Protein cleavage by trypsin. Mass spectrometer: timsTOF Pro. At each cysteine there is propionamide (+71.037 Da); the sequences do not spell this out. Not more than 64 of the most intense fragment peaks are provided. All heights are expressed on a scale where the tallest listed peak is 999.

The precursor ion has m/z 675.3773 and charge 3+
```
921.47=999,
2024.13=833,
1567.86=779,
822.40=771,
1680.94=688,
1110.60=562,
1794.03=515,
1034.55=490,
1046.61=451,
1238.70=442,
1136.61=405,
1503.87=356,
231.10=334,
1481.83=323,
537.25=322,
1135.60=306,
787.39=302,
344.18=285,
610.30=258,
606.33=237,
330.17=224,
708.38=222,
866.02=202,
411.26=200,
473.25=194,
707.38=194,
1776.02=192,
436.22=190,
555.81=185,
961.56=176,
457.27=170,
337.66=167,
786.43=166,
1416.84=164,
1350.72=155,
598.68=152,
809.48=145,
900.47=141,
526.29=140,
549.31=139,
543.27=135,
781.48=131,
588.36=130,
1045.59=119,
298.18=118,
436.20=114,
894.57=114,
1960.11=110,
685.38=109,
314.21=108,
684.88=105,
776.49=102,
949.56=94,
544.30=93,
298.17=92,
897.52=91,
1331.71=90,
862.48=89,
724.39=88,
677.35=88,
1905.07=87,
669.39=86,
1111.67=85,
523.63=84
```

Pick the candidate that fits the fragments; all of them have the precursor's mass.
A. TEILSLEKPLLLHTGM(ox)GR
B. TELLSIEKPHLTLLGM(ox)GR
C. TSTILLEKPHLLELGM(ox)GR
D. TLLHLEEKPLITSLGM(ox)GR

A; TEILSLEKPLLLHTGM(ox)GR. b and y ions that find a matching peak: 16 for A, 13 for B, 1 for C and 1 for D.

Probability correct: 0.99
Assignments:
y(4)	436.20
y(5) +T	537.25
y(6)++ +H	337.66
y(7) +L	787.39
y(8) +L	900.47
y(10) +PL	1110.60
y(10)++	555.81
y(11) +K	1238.70
y(14) +SLE	1567.86
y(15) +L	1680.94
y(16) +I	1794.03
y(16)++	897.52
y(16)+++	598.68
b(2) +TE	231.10
b(3) +I	344.18
b(4) +L	457.27
b(5) +S	544.30
y(5)-CH4SO	473.25
y(6)-CH4SO	610.30
y(9)-CH4SO	949.56
y(10)-CH4SO	1046.61
y(12)-NH3	1350.72
y(13)-CH4SO	1416.84
y(14)-CH4SO	1503.87
y(16)-H2O	1776.02
y(17)-H2O	1905.07
b(5)-H2O	526.29
parent	2024.13
int(ILS)	314.21